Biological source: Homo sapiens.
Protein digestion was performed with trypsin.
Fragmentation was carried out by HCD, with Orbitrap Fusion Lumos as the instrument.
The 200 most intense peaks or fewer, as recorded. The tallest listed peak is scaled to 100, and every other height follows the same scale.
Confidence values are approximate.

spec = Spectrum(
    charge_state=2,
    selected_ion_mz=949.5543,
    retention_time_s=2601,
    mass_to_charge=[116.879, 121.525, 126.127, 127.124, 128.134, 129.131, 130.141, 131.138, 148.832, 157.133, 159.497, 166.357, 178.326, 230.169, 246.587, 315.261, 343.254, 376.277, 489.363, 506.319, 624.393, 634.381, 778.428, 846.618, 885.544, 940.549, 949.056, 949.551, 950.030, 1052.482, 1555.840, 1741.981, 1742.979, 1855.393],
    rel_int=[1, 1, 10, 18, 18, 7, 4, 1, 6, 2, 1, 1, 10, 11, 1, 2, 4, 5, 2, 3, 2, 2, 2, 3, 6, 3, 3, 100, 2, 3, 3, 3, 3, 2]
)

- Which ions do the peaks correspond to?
  y1 376.277
y2 489.363
y3 846.618
y8 1555.840
y8++ 778.428
b1 343.254
b2 506.319
b3 634.381
b6 1052.482
a1 315.261
parent-H2O++ 940.549
parent++ 949.551
whole tag 230.169
tag reporter 126.127
tag reporter 127.124
tag reporter 128.134
tag reporter 129.131
tag reporter 130.141
tag reporter 131.138

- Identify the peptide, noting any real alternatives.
  (tmt)-LYQEC(cam)EK(tmt)LK(tmt) (prob. 0.99)

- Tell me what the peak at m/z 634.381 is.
  m/z 634.381 is identified as b3, representing the first 3 residues (LYQ), charge 1+.

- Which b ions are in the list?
  b1, b2, b3 and b6.

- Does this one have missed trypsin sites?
  1, after K7.